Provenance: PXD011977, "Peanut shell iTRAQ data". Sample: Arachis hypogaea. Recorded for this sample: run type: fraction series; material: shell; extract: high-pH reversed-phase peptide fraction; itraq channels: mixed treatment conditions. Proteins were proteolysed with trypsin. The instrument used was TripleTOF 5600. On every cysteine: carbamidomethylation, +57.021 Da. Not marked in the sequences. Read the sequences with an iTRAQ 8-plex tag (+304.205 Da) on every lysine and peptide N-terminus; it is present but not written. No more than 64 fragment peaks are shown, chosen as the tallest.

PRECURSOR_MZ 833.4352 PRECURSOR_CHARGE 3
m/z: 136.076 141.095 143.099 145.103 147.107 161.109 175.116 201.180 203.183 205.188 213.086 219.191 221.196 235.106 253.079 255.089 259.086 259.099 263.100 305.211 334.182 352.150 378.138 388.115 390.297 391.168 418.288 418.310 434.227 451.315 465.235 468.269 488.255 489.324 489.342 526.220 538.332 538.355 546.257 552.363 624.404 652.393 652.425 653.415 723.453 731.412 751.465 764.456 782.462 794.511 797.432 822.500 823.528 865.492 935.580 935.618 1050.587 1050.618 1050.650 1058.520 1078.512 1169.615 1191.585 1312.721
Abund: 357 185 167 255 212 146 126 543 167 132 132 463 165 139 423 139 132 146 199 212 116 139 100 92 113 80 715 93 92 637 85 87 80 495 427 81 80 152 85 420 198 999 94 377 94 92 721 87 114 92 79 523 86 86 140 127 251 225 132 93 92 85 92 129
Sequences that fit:
1. LAYVALDFDQEM(+15.99)ETTK, probability 99%
Modifications: oxidation on M12
Calculated monoisotopic mass: 2497.2872 Da
Explained intensity: 46%
Cleavages seen: 12 of 15
Neutral mass: 2497.284 Da
Stretches of unproven order: L1-A2, F8-D9, E11-M12
Identified fragments: 136.08 Imm-Y; 235.11 internal AY; 263.10 internal DF; 305.21 intact tag; 390.30 a1; 451.32 y1; 489.34 b2; 552.36 y2; 624.40 a3; 652.39 b3; 653.42 y3; 751.47 b4; 764.46 y4-H2O; 782.46 y4; 794.51 a5; 822.50 b5; 865.49 y5-CH4SO; 935.58 b6; 1050.62 b7; 1058.52 y6; 1312.72 b9